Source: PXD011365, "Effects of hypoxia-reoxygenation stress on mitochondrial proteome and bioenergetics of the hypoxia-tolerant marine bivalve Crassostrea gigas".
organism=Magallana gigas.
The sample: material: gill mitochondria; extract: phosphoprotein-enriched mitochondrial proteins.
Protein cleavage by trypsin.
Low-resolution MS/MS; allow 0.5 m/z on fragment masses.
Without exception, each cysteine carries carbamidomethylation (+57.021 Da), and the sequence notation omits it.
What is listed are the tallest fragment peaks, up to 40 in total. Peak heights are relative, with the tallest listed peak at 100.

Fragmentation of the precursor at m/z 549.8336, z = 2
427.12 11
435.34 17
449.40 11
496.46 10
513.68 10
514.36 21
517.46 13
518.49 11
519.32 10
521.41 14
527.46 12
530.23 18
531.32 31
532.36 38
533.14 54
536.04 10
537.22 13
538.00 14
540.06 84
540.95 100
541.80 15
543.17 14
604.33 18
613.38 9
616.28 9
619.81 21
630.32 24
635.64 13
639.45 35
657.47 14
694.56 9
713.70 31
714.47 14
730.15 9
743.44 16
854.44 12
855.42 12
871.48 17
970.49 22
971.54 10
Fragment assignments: 540.95 is p-H2O²⁺, 630.32 is y7, 970.49 is y10, 871.48 is y9, 743.44 is y8, 854.44 is y9-NH3, 971.54 is y10 M+1
Potential peptides:
1. KVQIGNIAAGK (90%)
Modifications: none | Monoisotopic mass: 1097.6557 Da | Mass error: -2.8 ppm | Cleavages seen: 4 of 10 | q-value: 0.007 | Stretches of unproven order: G5-K11